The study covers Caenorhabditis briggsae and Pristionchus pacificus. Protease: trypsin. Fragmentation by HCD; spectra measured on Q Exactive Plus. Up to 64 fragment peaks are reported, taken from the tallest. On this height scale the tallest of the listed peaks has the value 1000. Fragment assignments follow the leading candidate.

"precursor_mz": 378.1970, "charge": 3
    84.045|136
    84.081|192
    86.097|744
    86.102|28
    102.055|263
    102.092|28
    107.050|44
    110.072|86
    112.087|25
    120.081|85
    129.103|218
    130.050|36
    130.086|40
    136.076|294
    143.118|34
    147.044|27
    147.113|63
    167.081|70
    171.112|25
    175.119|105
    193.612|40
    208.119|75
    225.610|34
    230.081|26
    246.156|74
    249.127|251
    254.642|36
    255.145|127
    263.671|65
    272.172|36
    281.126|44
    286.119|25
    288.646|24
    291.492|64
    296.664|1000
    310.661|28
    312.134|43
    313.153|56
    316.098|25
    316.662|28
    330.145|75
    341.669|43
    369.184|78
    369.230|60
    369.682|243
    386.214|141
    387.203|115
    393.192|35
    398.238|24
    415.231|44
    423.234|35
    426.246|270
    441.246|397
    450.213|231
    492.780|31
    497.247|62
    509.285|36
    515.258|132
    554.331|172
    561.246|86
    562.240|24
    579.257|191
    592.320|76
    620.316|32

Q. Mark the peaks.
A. 84.045 is imm. E-H2O, 84.081 is imm. K-NH3, 86.097 is imm. L/I, 102.055 is imm. E, 112.087 is imm. R-NH3, 175.119 is y1, 193.612 is y4-CH4SO++, 225.610 is y4++, 246.156 is y2, 281.126 is y5-H2O++, 313.153 is int. PASG, 386.214 is y4-CH4SO, 393.192 is y3, 423.234 is b5-H2O, 441.246 is b5, 450.213 is y4, 515.258 is y5-CH4SO, 554.331 is b6, 561.246 is y5-H2O, 579.257 is y5

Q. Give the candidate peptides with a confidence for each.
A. KPASGIEGM(+15.99)AR
Probability: 99%

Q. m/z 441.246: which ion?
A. Assignment for m/z 441.246: b5, i.e. the first 5 residues (KPASG), charge 1+.

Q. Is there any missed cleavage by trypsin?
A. Missed cleavages: none.

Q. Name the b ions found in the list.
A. b5 and b6.

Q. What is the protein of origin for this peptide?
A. Uncharacterized protein (WBGene00282326, A0A8R1Z6F4, Pristionchus pacificus), residues 2966 to 2976.